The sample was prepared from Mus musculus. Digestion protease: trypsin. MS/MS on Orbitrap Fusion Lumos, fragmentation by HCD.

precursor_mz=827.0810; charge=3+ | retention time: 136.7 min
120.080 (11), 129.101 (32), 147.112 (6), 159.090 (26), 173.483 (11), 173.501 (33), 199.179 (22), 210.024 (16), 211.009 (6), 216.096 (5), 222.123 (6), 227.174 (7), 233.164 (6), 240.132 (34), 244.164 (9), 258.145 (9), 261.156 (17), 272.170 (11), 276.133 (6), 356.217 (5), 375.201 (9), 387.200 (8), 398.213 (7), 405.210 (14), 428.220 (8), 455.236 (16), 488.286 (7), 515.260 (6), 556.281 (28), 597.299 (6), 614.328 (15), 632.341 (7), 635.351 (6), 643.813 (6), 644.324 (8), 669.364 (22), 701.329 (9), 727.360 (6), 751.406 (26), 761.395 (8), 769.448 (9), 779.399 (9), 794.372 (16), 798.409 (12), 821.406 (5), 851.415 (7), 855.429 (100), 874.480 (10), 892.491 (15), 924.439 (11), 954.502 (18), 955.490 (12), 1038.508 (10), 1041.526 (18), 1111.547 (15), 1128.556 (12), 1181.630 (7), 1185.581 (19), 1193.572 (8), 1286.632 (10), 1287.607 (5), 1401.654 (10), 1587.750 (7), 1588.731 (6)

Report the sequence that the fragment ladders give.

The precursor ion at m/z 827.0810 carries charge 3+, so its neutral mass is 2478.221 Da.

y series, reading in from the C-terminus, initial value water plus a proton (19.018):
y1 147.112: +128.094 = K
y2 261.156: +114.044 = N
y3 398.213: +137.057 = H
y4 455.236: +57.023 = G
y5 556.281: +101.045 = T
y6 669.364: +113.083 = L/I
y7 798.409: +129.045 = E
y8 855.429: +57.020 = G
y9 954.502: +99.073 = V
y10 1041.526: +87.024 = S
y11 1128.556: +87.030 = S
y12 1185.581: +57.025 = G
y13 1286.632: +101.051 = T
y14 1401.654: +115.022 = D
y15 1587.750: +186.096 = W
Spacing between the final y ion and MH+: 891.48 = an unread stretch

Reading the b ions from the N-terminus, with a proton (1.007) as the start:
b2 258.145: +257.138 = a gap consistent with E + K, or R + T
b3 405.210: +147.065 = F
b? 632.341: +227.131 = a gap consistent with A + R, or L/I + N, or Q + V
b? 779.399: +147.058 = F
b? 892.491: +113.092 = L/I

Partial sequence: [257.138 Da]F[227.131 Da]FLWDTGSSVGELTGHNK. Leu and Ile weigh the same, so both are written L.

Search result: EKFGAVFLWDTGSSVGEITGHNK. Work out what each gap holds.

257.138 = EK (calculated 257.138)
227.131 = GAV (calculated 227.127)
Whole peptide: calculated 2478.218 Da, measured 2478.221.

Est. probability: 0.99
Fragment assignments: 147.112 is y1 | 261.156 is y2 | 398.213 is y3 | 455.236 is y4 | 556.281 is y5 | 669.364 is y6 | 798.409 is y7 | 855.429 is y8 | 428.220 is y8++ | 954.502 is y9 | 1041.526 is y10 | 1128.556 is y11 | 1185.581 is y12 | 1286.632 is y13 | 643.813 is y13++ | 1401.654 is y14 | 701.329 is y14++ | 1587.750 is y15 | 794.372 is y15++ | 924.439 is y17++ | 1111.547 is y21++ | 258.145 is b2 | 405.210 is b3 | 632.341 is b6 | 779.399 is b7 | 892.491 is b8 | 597.299 is b10++ | 129.101 is y1-H2O | 240.132 is b2-H2O | 387.200 is b3-H2O | 515.260 is b5-H2O | 614.328 is b6-H2O | 761.395 is b7-H2O | 874.480 is b8-H2O | 751.406 is a7 | 821.406 is p-NH3+++ | 276.133 is internal-FGA | 375.201 is internal-FGAV | 120.080 is Imm-F | 159.090 is Imm-W